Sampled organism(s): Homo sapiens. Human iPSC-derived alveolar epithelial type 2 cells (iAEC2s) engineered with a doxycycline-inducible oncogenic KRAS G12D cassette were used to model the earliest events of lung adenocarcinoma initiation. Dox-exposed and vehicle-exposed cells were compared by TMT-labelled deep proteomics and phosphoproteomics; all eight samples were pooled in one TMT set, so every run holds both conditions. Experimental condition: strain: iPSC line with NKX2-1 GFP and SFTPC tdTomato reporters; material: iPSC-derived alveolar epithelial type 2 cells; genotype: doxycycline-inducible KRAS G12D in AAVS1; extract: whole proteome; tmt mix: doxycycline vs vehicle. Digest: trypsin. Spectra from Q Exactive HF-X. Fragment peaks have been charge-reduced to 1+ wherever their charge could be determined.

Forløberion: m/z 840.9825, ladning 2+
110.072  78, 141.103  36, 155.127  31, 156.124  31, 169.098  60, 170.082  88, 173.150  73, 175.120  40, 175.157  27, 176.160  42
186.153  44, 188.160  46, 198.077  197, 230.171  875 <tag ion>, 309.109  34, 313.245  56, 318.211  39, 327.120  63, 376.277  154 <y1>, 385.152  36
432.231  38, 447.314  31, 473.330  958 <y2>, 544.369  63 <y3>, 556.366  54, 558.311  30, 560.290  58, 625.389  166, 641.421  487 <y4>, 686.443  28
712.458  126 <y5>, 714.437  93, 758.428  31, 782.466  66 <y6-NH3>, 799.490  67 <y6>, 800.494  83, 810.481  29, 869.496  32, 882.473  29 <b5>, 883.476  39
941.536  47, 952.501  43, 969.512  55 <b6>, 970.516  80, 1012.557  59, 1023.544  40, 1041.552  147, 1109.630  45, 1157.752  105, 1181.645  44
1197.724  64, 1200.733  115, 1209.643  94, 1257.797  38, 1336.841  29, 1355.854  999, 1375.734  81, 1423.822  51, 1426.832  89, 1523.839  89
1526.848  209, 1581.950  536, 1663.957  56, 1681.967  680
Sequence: [TMT6plex]-PEPTK[Succinyl]SAPAPK[TMT6plex]
Estimated confidence: 55%
Also possible: other [45%]